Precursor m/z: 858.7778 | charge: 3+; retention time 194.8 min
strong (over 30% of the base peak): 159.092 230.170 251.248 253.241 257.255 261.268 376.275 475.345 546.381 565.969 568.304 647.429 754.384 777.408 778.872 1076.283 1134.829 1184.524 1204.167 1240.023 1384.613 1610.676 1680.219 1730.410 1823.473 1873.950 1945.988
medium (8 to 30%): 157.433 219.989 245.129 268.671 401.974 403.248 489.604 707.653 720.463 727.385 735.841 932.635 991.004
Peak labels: 376.28 = y1+ | 475.35 = y2+ | 546.38 = y3+ | 647.43 = y4+ | 568.30 = b3+ | 754.38 = b4+ | 1184.52 = b7+ | 1384.61 = b9+ | 403.25 = a2+ | 159.09 = immonium W | 230.17 = whole tag
Proposed sequence: [+229.1629]-NSHWWEDAEPFWITAVK[+229.1629] [99%]
PTMs: a TMT 6/10/11-plex tag on the N-terminus and a TMT 6/10/11-plex tag on K17
Molecular formula: C117[13C]8H174N26[15N]2O31
Calculated monoisotopic mass: 2573.3109 Da
Mass error: +0.3 ppm
Intensity explained: 38%
Backbone bonds with an ion: 8 of 16
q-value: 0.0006
Protein: glycerophosphocholine cholinephosphodiesterase (MGAL_10B033497, A0A8B6FLB8)

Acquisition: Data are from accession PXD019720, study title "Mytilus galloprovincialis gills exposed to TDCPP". Sample origin: Mytilus galloprovincialis. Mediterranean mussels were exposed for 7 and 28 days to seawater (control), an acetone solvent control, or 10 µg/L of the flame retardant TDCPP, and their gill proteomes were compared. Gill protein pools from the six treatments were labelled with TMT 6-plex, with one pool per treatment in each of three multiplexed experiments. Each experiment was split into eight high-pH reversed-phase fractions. Sample conditions: run type: fraction series; material: gills; mixed conditions: control, solvent control (acetone) and TDCPP 10 µg/L at 7 and 28 days; extract: high pH reversed-phase peptide fraction; fraction: fraction 6. Digest: trypsin. Which instrument? LTQ Orbitrap Elite.